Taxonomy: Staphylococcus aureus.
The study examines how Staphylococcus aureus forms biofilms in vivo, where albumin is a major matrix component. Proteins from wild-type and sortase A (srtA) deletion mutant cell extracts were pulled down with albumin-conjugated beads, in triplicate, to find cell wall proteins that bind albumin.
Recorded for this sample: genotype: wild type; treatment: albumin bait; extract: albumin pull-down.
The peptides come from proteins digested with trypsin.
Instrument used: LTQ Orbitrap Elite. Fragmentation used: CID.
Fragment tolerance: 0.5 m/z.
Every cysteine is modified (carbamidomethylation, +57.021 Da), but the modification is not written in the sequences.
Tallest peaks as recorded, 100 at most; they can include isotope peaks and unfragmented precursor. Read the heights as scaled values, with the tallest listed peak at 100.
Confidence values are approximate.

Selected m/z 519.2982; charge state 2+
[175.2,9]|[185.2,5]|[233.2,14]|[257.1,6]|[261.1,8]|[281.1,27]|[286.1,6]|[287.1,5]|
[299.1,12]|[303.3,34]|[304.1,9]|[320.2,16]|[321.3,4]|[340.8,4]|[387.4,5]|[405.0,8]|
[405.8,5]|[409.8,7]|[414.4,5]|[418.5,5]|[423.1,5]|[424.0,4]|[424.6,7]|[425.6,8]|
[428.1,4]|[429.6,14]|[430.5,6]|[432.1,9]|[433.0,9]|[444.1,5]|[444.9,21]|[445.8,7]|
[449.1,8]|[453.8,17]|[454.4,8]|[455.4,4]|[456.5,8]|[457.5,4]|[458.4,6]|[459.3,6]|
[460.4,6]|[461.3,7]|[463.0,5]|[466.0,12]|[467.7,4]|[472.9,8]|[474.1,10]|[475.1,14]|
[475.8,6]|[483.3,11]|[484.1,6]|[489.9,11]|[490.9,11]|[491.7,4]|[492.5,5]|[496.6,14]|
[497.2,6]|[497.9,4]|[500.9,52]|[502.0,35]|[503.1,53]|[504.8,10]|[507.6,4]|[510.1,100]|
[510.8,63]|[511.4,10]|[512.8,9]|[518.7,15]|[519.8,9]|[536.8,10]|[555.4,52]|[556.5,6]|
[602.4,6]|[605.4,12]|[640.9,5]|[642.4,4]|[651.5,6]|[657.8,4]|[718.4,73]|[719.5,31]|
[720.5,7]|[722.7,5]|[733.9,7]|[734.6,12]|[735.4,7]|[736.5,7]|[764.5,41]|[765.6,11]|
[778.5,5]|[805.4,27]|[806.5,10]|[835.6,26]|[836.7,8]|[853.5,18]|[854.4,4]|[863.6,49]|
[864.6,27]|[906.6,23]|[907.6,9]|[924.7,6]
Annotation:
y1 175.2
y2-NH3 257.1
b2 320.2
y3 387.4
y4 458.4
b3 483.3
p-H2O^2+ 510.1
y5 555.4
y5 iso1 556.5
b5 651.5
y6 718.4
y6 iso1 719.5
b6 764.5
b6 iso1 765.6
b7 863.6
b7 iso1 864.6
Matches:
1. YRYPALVR	secure, 99%
Chemical formula: C49H76N14O11; Mass error: +0.0 ppm; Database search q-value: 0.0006; Protein's organism: Staphylococcus aureus; Precursor neutral mass: 1036.582 Da; Order taken from the database: Y1-R2